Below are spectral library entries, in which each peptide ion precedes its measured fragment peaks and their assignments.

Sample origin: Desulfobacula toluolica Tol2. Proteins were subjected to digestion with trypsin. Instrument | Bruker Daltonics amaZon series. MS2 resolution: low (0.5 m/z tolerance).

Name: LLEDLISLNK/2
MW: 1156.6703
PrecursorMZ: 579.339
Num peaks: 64
198.87 282
225.85 54
226.92 207 b2
243.90 85
248.70 41
260.96 127 y2
277.01 31
322.21 32
356.11 67
356.99 108
374.19 94 y3
443.53 84
444.17 343 y4-NH3
448.17 60
455.19 63
461.26 999 y4
471.18 167 b4
483.61 34
523.57 33
528.21 32
533.90 107
540.08 33
561.80 32
566.27 92 b5-H2O
570.22 139 parent-H2O++
570.91 272
572.88 310
574.31 291 y5
577.27 148
595.18 47
597.51 32
602.21 43
604.81 37
607.36 36
613.61 49
614.96 54
624.81 40
632.23 70
650.66 121
662.14 40
666.81 30
669.42 128 y6-H2O or a6
673.78 72
679.31 130 b6-H2O
687.39 89 y6
696.41 79
697.34 804 b6
707.30 34
711.20 67
733.22 29
736.01 37
745.08 78
756.21 41
756.86 384
766.20 58
784.28 91 b7
794.81 43
802.47 137 y7
813.34 31
880.53 34
897.48 66 b8
931.52 684 y8
1011.01 175
1111.55 140
Match probability: 99%

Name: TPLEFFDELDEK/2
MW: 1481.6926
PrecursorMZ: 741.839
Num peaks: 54
210.02 111
266.21 101
275.97 301 y2
312.04 146 b3
372.21 96
391.18 340 y3
423.00 118
441.13 239 b4
442.03 342
504.04 231
537.21 161
570.30 139 b5-H2O
588.30 185 b5
632.63 154
633.24 434 y5
642.74 185 y10++
691.26 256 y11++
691.91 407
715.61 134
717.62 146
720.21 117
723.23 144
731.38 126 y6-NH3
732.02 123
733.12 215 parent-H2O++
734.27 136
735.41 131
736.60 131
780.41 92
794.02 102
809.21 174
819.95 94
827.81 185
832.01 99
842.21 99
847.61 150
850.51 146 b7
851.36 104
852.21 219
876.81 126
895.40 734 y7
979.40 162 b8
980.44 108 b8 iso1
981.01 113
1042.44 999 y8
1074.57 277 b9-H2O
1154.54 147 y9-NH3
1171.49 158 y9
1172.53 194
1207.64 351 b10
1208.62 379
1209.63 129
1284.68 140 y10
1474.00 606
Match probability: 99%

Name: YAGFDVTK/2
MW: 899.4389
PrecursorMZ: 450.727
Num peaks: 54
135.84 68
204.61 19
206.86 356 a2
234.85 526 b2
291.93 19
296.01 32
347.12 43 y3
368.41 20
425.22 21
429.91 39
432.01 26
433.02 26
435.79 69
436.75 28
438.43 28
439.17 45 b4
440.21 23
442.13 35
442.62 29
443.16 30
444.75 182
446.56 46
458.45 87
459.26 809
462.09 201 y4
465.51 117
466.53 57
467.70 41
468.62 48
472.67 22
474.40 25
488.13 19
490.06 25
492.21 24
499.61 17
502.41 18
504.06 17
506.16 27
508.21 22
511.21 31
519.41 25
547.22 35
554.08 26 b5
555.28 17
574.41 27
577.81 37
583.41 15
593.01 29
609.31 26 y5
618.71 30
666.31 999 y6
670.35 38
737.16 48
738.13 40
Match probability: 95%

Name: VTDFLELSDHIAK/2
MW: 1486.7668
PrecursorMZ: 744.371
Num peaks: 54
331.15 89 y3
468.20 489 y4
475.05 94
476.82 109
559.06 165
576.43 193
579.21 102 b10++
583.24 337 y5
586.80 350 y10++
588.34 135
606.24 176
644.28 674 y11++
644.65 309
666.41 220
670.36 884 y6
672.61 701
679.64 89
685.72 111
687.34 119 b6-H2O
695.29 179
696.21 98
705.27 353 b6
708.41 149
709.84 134
713.83 185
726.34 95
727.41 88
734.22 139
735.30 577
735.82 999 parent-H2O++
739.74 245
783.39 983 y7
811.41 99
818.43 185 b7
819.49 89 b7 iso1
830.81 97
863.29 178
888.37 122
895.41 150 y8-NH3
912.44 519 y8
917.81 87
999.55 187
1000.42 88
1008.40 94
1009.41 92
1020.41 131 b9
1025.55 98 y9
1026.29 143
1146.81 94
1270.77 113
1271.65 200
1287.75 99 y11
1341.80 155
1342.90 162
Match probability: 99%

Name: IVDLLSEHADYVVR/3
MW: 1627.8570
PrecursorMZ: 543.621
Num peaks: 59
184.87 60
212.85 106
266.01 38
301.16 66
342.01 47
373.41 47 y3
381.61 69
390.47 64
405.21 48
406.61 34
422.28 124
424.07 101
441.31 93 b4
451.21 45
454.75 220 b8++
463.37 48
502.41 45
510.01 35
521.61 61
522.21 37
526.69 37
536.66 77
554.31 97 b5
561.01 37
561.73 76
563.21 39
571.21 38
574.72 104
575.25 106
581.61 67
586.48 39
593.14 63
599.45 38
606.21 72
618.85 62
621.01 46
628.63 90 b11++
630.91 79
641.41 86 b6
651.33 63
655.81 71
657.24 359
658.56 222
662.41 35
665.35 98
668.41 45
681.64 52
682.41 132
686.21 274
701.41 69
708.76 814 y12++
716.81 87
749.61 55
758.41 39 y13++
796.21 38
988.27 67
1002.61 45
1074.32 999
1188.42 658 y10
Match probability: 99%